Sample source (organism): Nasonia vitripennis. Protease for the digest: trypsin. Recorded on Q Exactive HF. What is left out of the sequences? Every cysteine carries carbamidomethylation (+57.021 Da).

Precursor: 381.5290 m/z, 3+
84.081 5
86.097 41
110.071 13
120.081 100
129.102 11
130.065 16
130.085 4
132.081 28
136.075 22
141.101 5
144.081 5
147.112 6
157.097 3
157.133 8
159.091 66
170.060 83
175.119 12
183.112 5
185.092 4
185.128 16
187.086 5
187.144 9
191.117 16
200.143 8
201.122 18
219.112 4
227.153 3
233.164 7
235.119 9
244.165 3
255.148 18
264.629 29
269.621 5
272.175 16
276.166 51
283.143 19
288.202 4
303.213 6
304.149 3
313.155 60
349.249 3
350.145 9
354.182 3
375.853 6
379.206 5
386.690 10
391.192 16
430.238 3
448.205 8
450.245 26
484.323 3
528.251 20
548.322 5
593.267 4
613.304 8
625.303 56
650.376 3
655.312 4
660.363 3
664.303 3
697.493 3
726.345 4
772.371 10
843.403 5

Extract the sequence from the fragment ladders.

Precursor record: m/z 381.5290 | charge 3+ | neutral mass 1141.565 Da.

The y ions, taken from the C-terminus, build up from water plus a proton (19.018):
y1 175.119: +156.101 = R
y2 276.166: +101.047 = T
y3 391.192: +115.026 = D
y4 528.251: +137.059 = H
y5 625.303: +97.052 = P
y6 772.371: +147.068 = F
y7 843.403: +71.032 = A
Interval from the last y ion to the full peptide (MH+): 299.17 = a mass that would fit L/I + W

What the steps support is {299.17}AFPHDTR; they leave the rest open.

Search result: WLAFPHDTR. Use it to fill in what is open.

299.17 Da is WL, whose residues add up to 299.163.
Whole peptide: calculated 1141.567 Da, measured 1141.565.

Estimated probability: 0.99
Fragment annotation: 86.10: Imm-L/I | 110.07: Imm-H | 120.08: Imm-F | 157.13: internal LA-28 | 159.09: Imm-W | 175.12: y1 | 185.13: internal LA | 191.12: internal AF-28 | 219.11: internal AF | 235.12: internal PH | 264.63: y4(2+) | 272.18: a2 | 276.17: y2 | 304.15: y5-18(2+) | 313.16: y5(2+) | 350.15: internal PHD | 375.85: p-17(3+) | 386.69: y6(2+) | 391.19: y3 | 528.25: y4 | 625.30: y5 | 772.37: y6 | 843.40: y7